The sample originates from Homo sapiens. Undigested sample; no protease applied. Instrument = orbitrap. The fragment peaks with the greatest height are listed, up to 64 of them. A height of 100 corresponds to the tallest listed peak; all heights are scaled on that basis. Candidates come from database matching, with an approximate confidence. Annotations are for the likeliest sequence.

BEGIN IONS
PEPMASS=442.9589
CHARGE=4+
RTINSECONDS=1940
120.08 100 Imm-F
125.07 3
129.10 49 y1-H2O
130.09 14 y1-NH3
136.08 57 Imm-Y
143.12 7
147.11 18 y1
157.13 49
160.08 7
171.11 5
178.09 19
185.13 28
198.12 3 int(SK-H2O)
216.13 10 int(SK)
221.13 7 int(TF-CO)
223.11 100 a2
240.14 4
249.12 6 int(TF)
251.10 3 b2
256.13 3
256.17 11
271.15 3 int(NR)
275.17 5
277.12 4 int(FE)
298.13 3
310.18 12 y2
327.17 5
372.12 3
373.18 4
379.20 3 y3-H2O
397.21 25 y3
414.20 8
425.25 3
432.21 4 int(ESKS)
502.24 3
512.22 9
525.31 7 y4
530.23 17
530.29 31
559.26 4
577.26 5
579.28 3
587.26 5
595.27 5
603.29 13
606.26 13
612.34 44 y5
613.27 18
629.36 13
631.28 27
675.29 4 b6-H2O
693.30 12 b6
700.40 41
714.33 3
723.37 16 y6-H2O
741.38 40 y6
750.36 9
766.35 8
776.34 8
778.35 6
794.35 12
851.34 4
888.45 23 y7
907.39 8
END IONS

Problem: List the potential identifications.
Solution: SYNRGDSTFESKSYK
Match probability: 98%

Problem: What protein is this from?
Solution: Fibrinogen alpha chain (FGA, P02671), residues 588 to 602.

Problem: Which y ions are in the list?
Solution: y1, y2, y3, y4, y5, y6 and y7.